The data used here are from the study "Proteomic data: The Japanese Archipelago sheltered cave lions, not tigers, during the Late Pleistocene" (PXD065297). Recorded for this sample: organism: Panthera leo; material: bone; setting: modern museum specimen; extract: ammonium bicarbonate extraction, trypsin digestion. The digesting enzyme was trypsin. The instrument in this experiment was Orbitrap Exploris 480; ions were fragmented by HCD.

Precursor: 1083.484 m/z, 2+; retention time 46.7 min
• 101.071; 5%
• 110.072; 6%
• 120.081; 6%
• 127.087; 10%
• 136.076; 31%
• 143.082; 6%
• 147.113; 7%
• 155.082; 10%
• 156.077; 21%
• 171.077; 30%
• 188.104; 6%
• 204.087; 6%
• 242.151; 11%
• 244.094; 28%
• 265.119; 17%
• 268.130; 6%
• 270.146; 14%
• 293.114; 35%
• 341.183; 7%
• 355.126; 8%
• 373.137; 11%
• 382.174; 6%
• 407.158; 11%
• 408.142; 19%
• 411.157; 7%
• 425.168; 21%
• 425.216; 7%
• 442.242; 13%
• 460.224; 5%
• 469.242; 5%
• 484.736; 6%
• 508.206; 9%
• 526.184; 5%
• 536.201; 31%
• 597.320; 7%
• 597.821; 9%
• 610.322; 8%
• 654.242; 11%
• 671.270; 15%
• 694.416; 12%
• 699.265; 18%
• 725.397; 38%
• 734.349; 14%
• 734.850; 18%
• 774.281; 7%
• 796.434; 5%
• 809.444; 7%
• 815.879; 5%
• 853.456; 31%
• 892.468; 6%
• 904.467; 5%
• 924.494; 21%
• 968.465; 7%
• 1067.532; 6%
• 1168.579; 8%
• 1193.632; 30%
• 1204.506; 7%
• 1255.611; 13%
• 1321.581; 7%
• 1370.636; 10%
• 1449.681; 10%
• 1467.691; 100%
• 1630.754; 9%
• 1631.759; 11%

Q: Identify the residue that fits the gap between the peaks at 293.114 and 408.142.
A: A gap of 115.028 fits aspartate (D), residue mass 115.027.

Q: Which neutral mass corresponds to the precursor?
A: 2164.953 Da = 2 × (m/z − 1.00728).

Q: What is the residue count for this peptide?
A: 18 amino acid residues.

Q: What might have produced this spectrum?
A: YEDQYPDSTEEDFTSLVK
Conf.: high, 90%

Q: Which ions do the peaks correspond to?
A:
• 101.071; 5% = immonium Q
• 110.072; 6% = ?
• 120.081; 6% = immonium F
• 127.087; 10% = ?
• 136.076; 31% = immonium Y
• 143.082; 6% = ?
• 147.113; 7% = y1
• 155.082; 10% = ?
• 156.077; 21% = ?
• 171.077; 30% = ?
• 188.104; 6% = ?
• 204.087; 6% = ?
• 242.151; 11% = ?
• 244.094; 28% = int DQ
• 265.119; 17% = a2
• 268.130; 6% = ?
• 270.146; 14% = ?
• 293.114; 35% = b2
• 341.183; 7% = ?
• 355.126; 8% = int EDQ-H2O
• 373.137; 11% = int EDQ
• 382.174; 6% = ?
• 407.158; 11% = int DQY
• 408.142; 19% = b3
• 411.157; 7% = ?
• 425.168; 21% = ?
• 425.216; 7% = ?
• 442.242; 13% = ?
• 460.224; 5% = ?
• 469.242; 5% = ?
• 484.736; 6% = ?
• 508.206; 9% = a4
• 526.184; 5% = ?
• 536.201; 31% = b4
• 597.320; 7% = ?
• 597.821; 9% = ?
• 610.322; 8% = ?
• 654.242; 11% = ?
• 671.270; 15% = a5
• 694.416; 12% = y6
• 699.265; 18% = b5
• 725.397; 38% = ?
• 734.349; 14% = y13^2
• 734.850; 18% = y13^2 isotope
• 774.281; 7% = ?
• 796.434; 5% = ?
• 809.444; 7% = y7
• 815.879; 5% = y14^2
• 853.456; 31% = ?
• 892.468; 6% = ?
• 904.467; 5% = ?
• 924.494; 21% = ?
• 968.465; 7% = ?
• 1067.532; 6% = y9
• 1168.579; 8% = y10
• 1193.632; 30% = ?
• 1204.506; 7% = ?
• 1255.611; 13% = y11
• 1321.581; 7% = ?
• 1370.636; 10% = y12
• 1449.681; 10% = y13-H2O
• 1467.691; 100% = y13
• 1630.754; 9% = y14
• 1631.759; 11% = y14 isotope

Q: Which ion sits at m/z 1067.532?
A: The signal at m/z 1067.532 is annotated y9: the last 9 residues (EEDFTSLVK), charge 1+.